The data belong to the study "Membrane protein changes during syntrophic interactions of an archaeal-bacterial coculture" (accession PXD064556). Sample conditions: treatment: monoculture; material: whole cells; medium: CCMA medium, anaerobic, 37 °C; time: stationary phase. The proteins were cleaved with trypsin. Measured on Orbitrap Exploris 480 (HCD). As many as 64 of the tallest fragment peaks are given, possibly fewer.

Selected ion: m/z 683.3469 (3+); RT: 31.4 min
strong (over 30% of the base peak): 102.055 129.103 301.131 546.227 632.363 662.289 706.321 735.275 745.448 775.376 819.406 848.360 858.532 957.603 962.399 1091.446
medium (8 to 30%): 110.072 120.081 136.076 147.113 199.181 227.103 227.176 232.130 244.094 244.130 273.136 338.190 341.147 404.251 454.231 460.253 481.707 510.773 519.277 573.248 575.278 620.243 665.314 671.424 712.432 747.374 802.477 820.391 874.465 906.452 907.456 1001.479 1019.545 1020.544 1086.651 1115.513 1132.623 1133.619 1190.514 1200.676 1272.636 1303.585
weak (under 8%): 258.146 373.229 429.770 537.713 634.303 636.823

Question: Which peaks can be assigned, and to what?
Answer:
- y1 +K, 147.113
- y3 +KE, 404.251
- y4 +D, 519.277
- y5 +I, 632.363
- y6 +I, 745.448
- y6^2+, 373.229
- y7 +L, 858.532
- y7^2+, 429.770
- y8 +V, 957.603
- y9 +E, 1086.651
- y10 +N, 1200.676
- y15^2+, 874.465
- b2 +HY, 301.131
- b5 +FGD, 620.243
- b6 +D, 735.275
- b7 +L, 848.360
- b8 +N, 962.399
- b8^2+, 481.707
- b9 +E, 1091.446
- b9^2+, 546.227
- b10 +V, 1190.514
- b11 +L, 1303.585
- y1-18, 129.103
- y2-18, 258.146
- b9-17^2+, 537.713
- a2, 273.136
- int. LI-28, 199.181
- int. LI, 227.176
- int. NE, 244.094
- int. DK, 244.130
- imm(E), 102.055
- imm(H), 110.072
- imm(F), 120.081
- imm(Y), 136.076

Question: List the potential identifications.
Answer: {"HYFGDDLNEVLIIDKEK": "90%"}
Further peaks fit a co-eluting peptide: RFDNEIPENILMDANQK, 3+, precursor 683.00. Ions: y4 460.253, y5 575.278, b5 662.289, y6 706.321, b6 775.376, y7 819.406, b9 1115.513, y11 1272.636